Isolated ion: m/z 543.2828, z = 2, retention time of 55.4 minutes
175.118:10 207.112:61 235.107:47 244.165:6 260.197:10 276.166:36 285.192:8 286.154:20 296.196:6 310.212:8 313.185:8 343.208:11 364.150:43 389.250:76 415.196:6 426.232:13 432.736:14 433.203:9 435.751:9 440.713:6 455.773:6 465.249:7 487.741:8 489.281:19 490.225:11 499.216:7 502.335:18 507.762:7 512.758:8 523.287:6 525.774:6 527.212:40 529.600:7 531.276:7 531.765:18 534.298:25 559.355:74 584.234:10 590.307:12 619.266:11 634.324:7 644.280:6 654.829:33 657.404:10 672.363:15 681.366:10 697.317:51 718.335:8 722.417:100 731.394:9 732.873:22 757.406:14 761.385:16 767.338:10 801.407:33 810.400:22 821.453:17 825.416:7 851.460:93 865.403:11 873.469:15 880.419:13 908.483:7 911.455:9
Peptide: AYEYGIITR
Assignment confidence: 0.99
Formula: C50H76N12O15
Calculated monoisotopic mass: 1084.5553 Da
Mass error: -3.9 ppm
Intensity explained: 57%
Backbone bonds with an ion: 8 of 8
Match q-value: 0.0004
Order not fixed by the main ion series: none
Assignments: 175.118 [y_1 +R]; 276.166 [y_2 +T]; 389.250 [y_3 +I]; 502.335 [y_4 +I]; 559.355 [y_5 +G]; 722.417 [y_6 +Y]; 851.460 [y_7 +E]; 426.232 [y_7^2+]; 507.762 [y_8^2+ +Y]; 235.107 [b_2 +AY]; 364.150 [b_3 +E]; 527.212 [b_4 +Y]; 584.234 [b_5 +G]; 697.317 [b_6 +I]; 810.400 [b_7 +I]; 911.455 [b_8 +T]; 207.112 [a_2]; 499.216 [a_4]

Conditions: The digest was prepared with trypsin. Fragmentation: CID; instrument: LTQ Orbitrap Velos.